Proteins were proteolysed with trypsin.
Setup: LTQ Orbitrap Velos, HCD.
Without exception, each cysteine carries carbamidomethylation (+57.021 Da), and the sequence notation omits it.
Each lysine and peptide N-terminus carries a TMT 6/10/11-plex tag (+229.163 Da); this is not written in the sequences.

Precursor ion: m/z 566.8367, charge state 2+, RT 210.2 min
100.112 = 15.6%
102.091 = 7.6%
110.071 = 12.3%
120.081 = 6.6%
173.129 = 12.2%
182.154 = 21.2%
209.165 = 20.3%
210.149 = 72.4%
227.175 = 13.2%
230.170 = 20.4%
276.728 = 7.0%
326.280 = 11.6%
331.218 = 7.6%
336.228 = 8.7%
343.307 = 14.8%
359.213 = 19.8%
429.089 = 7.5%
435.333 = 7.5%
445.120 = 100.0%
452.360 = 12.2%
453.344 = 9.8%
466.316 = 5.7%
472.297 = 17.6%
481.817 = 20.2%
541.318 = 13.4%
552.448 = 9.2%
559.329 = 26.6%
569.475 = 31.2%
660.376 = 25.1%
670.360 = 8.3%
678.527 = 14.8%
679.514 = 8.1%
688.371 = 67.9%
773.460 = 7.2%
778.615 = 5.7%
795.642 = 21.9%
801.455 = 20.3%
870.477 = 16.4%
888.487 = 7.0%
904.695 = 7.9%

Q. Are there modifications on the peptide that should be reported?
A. No reportable modification.

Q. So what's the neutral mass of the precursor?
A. That works out to 1131.659 Da: (m/z − 1.00728) × 2.

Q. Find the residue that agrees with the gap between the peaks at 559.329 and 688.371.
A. The two peaks differ by 129.042; this matches glutamate (E), residue mass 129.043.

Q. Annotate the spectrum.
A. 359.213 [b1+]; 472.297 [b2+]; 559.329 [b3+]; 688.371 [b4+]; 801.455 [b5+]; 888.487 [b6+]; 227.175 [y2-H2O+]; 541.318 [b3-H2O+]; 670.360 [b4-H2O+]; 870.477 [b6-H2O+]; 331.218 [a1+]; 660.376 [a4+]; 773.460 [a5+]; 230.170 [whole tag]

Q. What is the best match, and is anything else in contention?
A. ELSELSLL
Confidence: 99%

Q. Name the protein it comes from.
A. Prostatic acid phosphatase (ACP3, P15309), residues 237 to 244.

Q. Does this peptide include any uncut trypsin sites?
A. There are none.

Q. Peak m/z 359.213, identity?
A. Peak at m/z 359.213, assigned b1+: the first residue (E), charge 1+.